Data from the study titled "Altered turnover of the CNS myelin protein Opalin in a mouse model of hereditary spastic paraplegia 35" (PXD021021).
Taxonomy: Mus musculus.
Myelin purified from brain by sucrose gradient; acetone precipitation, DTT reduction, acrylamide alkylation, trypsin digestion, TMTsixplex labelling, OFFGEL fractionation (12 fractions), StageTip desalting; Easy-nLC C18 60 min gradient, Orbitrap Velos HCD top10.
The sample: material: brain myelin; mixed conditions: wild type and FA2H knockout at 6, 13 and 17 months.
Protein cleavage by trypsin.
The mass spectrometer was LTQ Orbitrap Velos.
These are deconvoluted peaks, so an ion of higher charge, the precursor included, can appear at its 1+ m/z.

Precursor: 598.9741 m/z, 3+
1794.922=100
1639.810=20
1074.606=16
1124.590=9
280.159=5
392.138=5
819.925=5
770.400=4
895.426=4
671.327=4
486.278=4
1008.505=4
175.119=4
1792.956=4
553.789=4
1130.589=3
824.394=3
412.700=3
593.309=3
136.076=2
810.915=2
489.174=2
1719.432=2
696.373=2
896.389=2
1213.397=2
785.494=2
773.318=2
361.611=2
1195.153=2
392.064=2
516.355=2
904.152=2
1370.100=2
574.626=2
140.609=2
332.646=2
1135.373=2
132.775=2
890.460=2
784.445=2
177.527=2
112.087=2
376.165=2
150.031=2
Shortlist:
1. (tmt)-C(pam)QYEALVENNRR (good, 90%)
Modifications: a TMT 6/10/11-plex tag on the N-terminus and propionamide on C1
Monoisotopic mass: 1793.9046 Da
Precursor error: -2.3 ppm
Cleavages seen: 6 of 11
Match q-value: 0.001
Measured neutral mass: 1793.900 Da
Residues the ladder does not order: Q2-E4, V7-E8, N9-R11
Assignments:
m/z 112.09: immonium R-NH3
m/z 136.08: immonium Y
m/z 175.12: y1
m/z 280.16: y4^2
m/z 486.28: y8^2
m/z 593.31: precursor-NH3^3
m/z 671.33: y5-NH3
m/z 696.37: y11^2
m/z 770.40: y6-NH3
m/z 810.92: b11^2
m/z 824.39: b4
m/z 895.43: b5
m/z 1008.51: b6
m/z 1794.92: precursor